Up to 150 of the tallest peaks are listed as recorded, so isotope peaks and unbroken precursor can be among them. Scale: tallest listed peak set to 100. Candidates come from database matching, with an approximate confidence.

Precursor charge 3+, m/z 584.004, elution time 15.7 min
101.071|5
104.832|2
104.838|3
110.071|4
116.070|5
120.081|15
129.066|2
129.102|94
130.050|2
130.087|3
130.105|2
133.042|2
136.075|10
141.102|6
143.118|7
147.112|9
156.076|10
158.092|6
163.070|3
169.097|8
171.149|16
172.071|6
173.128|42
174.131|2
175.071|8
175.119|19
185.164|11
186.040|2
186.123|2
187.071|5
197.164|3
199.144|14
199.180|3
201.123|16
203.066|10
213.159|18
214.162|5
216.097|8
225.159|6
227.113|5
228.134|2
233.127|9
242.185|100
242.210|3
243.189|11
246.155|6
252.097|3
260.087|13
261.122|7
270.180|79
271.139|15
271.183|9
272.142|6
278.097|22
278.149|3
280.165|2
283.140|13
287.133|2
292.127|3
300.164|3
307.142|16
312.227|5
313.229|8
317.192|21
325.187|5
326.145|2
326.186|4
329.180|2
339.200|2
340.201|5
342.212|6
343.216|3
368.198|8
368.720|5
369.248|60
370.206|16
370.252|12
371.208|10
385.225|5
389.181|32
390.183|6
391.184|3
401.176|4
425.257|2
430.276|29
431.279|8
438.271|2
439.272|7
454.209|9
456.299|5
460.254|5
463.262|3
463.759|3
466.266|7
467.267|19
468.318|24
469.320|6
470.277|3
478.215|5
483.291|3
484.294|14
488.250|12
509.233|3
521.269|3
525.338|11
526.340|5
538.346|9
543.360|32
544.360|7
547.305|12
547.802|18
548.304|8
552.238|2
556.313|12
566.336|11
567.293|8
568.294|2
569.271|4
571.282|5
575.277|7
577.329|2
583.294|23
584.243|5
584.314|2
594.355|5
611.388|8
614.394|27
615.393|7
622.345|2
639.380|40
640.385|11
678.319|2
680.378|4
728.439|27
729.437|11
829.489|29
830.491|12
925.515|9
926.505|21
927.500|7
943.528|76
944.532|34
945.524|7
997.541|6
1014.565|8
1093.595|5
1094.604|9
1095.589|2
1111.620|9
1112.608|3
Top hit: [+57.0215]-VLVVGNPANTNALIAAR (confidence 0.75)
Annotated peaks:
129.102	a1
130.105	a1 M+1
141.102	internal PA-CO
158.092	y1-NH3
169.097	internal PA
171.149	internal VV-CO
172.071	internal GN
175.119	y1
185.164	internal LV-CO
199.144	internal VV
213.159	internal LV
214.162	internal LV M+1
216.097	internal NT
242.185	a2
243.189	a2 M+1
246.155	y2
270.180	b2
271.139	internal VGN
271.183	b2 M+1
272.142	internal VGN M+1
283.140	internal NPA
287.133	internal ANT
300.164	y3-NH3
312.227	internal LVV
317.192	y3
369.248	b3
370.206	internal VVGN
370.252	b3 M+1
401.176	internal ANTN
430.276	y4
431.279	y4 M+1
463.262	y9-H2O 2+
468.318	b4
469.320	b4 M+1
525.338	b5
526.340	b5 M+1
543.360	y5
544.360	y5 M+1
547.305	y11-H2O 2+
547.802	y11-NH3 2+
548.304	y11-NH3 2+ M+1
556.313	y11 2+
611.388	a6
614.394	y6
615.393	y6 M+1
639.380	b6
640.385	b6 M+1
728.439	y7
729.437	y7 M+1
829.489	y8
830.491	y8 M+1
925.515	y9-H2O
926.505	y9-NH3
927.500	y9-NH3 M+1
943.528	y9
944.532	y9 M+1
997.541	y10-NH3
1014.565	y10
1111.620	y11

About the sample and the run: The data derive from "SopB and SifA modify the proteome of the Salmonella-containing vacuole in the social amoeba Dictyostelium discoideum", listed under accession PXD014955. Organisms in this study: Dictyostelium discoideum and Salmonella enterica subsp. enterica serovar Typhimurium str. 14028S. The sample: fraction: gel slice 7. Proteins were subjected to digestion with trypsin. Fragment spectra were generated by HCD and measured on Q Exactive.